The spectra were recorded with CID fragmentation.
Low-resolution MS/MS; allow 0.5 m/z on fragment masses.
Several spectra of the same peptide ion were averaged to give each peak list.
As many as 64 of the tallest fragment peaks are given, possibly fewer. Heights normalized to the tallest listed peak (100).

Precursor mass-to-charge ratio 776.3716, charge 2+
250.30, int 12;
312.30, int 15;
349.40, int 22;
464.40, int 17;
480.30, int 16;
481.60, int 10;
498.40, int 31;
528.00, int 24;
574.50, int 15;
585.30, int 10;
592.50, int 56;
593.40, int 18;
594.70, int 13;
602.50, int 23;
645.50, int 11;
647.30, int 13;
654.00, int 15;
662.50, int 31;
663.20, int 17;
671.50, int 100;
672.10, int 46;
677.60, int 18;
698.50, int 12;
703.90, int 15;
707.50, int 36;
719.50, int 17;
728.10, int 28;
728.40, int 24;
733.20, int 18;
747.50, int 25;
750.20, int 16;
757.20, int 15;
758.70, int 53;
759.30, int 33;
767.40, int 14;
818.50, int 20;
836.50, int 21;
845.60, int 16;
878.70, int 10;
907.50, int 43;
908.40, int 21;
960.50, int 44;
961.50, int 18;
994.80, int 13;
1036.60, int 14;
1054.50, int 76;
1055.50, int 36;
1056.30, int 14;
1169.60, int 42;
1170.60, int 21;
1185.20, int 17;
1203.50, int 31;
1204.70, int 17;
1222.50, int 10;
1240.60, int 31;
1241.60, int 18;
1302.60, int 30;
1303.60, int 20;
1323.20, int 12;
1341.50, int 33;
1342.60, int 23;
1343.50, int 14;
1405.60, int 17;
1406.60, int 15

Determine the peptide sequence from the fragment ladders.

The 2+ precursor at m/z 776.3716 corresponds to a neutral mass of 1550.729 Da.

y series, read from the C-terminus, starting from water plus a proton (19.018):
y2 250.30: +231.28 = a gap, perhaps C + K/Q
y3 349.40: +99.10 = V
y4 464.40: +115.00 = D
y5 592.50: +128.10 = K/Q
y6 707.50: +115.00 = D
y7 836.50: +129.00 = E
y8 907.50: +71.00 = A
y9 1054.50: +147.00 = F
y10 1169.60: +115.10 = D
y11 1240.60: +71.00 = A
y12 1341.50: +100.90 = T
From the last y ion to the whole peptide (MH+): 210.24 = a gap, perhaps L/I + P

Series: b; read from: N-terminus; start: a proton (1.007):
b? 312.30: +311.29 = a gap of unknown composition
b? 498.40: +186.10 = a gap, perhaps W, or A + D, or E + G, or S + V
b? 645.50: +147.10 = F
b? 845.60: +200.10 = a gap, perhaps A + E, or C + P, or L/I + S, or T + V
b? 960.50: +114.90 = D
b? 1203.50: +243.00 = a gap, perhaps D + K/Q, or E + N, or G + W, or R + S
b? 1302.60: +99.10 = V
b? 1405.60: +103.00 = C
Gap between the last b ion and the whole peptide (MH+, less water): 128.13 = K/Q

Sequence with mass gaps: <210.24>TADFAED(K/Q)DVC(K/Q).

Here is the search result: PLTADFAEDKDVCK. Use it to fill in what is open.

The gap of 210.24 is PL, calculated 210.137.
Total: 1550.729 Da calculated, 1550.729 Da from the precursor.

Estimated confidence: almost certain
Ion assignments: [(250.30, "y2"), (312.30, "b3"), (349.40, "y3"), (464.40, "y4"), (480.30, "b5-H2O"), (498.40, "b5"), (528.00, "y9^2"), (585.30, "y10^2"), (592.50, "y5"), (593.40, "y5 isotope"), (602.50, "b11^2"), (645.50, "b6"), (671.50, "y12^2"), (698.50, "b7-H2O"), (707.50, "y6"), (728.10, "y13^2"), (767.40, "precursor-H2O^2"), (818.50, "y7-H2O"), (836.50, "y7"), (845.60, "b8"), (907.50, "y8"), (908.40, "y8 isotope"), (960.50, "b9"), (961.50, "b9 isotope"), (1036.60, "y9-H2O"), (1054.50, "y9"), (1055.50, "y9 isotope"), (1169.60, "y10"), (1170.60, "y10 isotope"), (1203.50, "b11"), (1204.70, "b11 isotope"), (1240.60, "y11"), (1241.60, "y11 isotope"), (1302.60, "b12"), (1303.60, "b12 isotope"), (1341.50, "y12"), (1342.60, "y12 isotope"), (1405.60, "b13"), (1406.60, "b13 isotope")]